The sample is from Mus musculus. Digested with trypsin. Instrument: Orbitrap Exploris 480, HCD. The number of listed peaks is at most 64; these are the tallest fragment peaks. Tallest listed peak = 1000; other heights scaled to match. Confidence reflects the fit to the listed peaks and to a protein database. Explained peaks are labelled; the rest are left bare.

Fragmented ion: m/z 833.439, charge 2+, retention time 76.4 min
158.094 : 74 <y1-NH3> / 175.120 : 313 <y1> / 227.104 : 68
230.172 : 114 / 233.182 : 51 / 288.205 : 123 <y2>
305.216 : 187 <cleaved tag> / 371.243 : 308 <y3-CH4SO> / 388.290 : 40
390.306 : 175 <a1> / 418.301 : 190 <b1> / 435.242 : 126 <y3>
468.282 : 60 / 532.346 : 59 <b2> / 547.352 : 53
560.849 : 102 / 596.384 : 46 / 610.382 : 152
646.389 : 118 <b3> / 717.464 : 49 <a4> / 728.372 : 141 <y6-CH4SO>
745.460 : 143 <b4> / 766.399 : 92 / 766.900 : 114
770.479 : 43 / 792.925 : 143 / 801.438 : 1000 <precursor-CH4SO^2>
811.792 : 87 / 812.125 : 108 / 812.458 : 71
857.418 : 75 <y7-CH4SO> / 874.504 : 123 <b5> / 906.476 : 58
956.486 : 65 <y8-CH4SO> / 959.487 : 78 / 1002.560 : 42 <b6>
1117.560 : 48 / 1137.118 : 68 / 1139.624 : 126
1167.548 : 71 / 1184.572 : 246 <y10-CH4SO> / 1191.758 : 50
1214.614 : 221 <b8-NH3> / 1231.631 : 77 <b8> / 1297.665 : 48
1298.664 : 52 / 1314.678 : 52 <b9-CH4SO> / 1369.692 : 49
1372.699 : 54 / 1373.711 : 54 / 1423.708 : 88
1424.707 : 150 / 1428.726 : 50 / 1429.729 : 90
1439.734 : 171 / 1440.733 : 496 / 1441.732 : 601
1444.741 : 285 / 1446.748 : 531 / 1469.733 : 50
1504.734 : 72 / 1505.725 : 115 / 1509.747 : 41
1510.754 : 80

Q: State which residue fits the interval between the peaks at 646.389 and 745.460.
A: A gap of 99.071 fits valine (V), residue mass 99.068.

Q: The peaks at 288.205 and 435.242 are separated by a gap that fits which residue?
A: They sit 147.037 apart, and that matches methionine (M) with oxidation (residue mass 147.035).

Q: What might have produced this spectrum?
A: [+304.2071]-INNVEQNDM[+15.9949]LR - high

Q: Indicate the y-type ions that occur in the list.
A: y1, y2 and y3.

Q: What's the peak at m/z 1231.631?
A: Identity of m/z 1231.631: b8 - the first 8 residues (INNVEQND), charge 1+.

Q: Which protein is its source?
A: Sodium/hydrogen exchanger 7 (Slc9a7, Q8BLV3), residues 164 to 174.

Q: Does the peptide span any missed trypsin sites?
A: No.